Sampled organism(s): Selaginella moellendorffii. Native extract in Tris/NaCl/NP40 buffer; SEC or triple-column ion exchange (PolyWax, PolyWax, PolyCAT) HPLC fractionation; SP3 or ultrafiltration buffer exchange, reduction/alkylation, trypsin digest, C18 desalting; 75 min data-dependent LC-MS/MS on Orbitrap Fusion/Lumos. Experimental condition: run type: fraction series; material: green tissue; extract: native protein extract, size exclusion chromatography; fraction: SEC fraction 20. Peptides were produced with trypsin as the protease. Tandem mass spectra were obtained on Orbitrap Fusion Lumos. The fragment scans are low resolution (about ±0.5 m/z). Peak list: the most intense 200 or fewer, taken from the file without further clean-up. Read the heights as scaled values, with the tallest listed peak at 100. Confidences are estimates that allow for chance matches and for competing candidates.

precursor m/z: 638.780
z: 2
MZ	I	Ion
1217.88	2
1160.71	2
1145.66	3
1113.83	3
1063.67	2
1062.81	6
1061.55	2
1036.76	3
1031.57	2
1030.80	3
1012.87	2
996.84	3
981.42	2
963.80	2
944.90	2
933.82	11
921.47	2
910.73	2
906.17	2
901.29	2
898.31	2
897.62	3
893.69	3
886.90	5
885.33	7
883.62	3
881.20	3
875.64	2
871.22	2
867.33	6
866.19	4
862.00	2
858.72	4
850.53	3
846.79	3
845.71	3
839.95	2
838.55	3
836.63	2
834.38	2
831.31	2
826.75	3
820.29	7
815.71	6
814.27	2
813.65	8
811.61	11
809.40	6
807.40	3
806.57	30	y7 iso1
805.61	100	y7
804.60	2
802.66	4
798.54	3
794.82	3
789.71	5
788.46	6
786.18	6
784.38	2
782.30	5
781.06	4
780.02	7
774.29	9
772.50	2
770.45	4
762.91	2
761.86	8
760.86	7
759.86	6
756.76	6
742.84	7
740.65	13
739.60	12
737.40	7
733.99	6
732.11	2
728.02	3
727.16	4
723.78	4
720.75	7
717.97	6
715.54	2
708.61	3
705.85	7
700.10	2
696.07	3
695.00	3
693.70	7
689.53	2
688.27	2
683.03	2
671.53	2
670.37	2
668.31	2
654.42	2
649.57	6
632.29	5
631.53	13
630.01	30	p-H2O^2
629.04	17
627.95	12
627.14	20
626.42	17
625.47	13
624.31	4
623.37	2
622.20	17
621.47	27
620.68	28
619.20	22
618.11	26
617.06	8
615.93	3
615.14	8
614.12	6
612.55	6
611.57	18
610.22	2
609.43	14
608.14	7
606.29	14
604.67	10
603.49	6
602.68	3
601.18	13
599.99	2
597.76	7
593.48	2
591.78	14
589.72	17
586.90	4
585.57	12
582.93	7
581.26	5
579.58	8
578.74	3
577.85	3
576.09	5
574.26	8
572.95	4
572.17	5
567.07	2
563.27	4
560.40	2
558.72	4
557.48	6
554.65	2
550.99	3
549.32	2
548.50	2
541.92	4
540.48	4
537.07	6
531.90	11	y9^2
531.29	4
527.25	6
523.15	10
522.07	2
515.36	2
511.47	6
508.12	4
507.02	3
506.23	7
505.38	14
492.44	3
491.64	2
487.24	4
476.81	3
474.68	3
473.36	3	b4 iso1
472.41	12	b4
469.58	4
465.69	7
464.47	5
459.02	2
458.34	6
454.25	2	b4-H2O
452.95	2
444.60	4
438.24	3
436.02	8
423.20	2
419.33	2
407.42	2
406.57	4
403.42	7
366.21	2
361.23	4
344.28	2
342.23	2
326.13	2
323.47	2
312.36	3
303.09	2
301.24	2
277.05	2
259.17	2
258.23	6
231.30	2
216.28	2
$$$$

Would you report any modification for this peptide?
Nope.

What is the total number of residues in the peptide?
Its length is 11 residues.

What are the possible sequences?
  VDEQPEDESTK, 90%

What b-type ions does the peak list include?
b4.

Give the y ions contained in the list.
y7 and y9.

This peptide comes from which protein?
Endoplasmin homolog (SHD-2, D8SDE0), residues 746 to 756 (other genes whose proteins hold it: 1).

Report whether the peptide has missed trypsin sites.
The peptide contains none.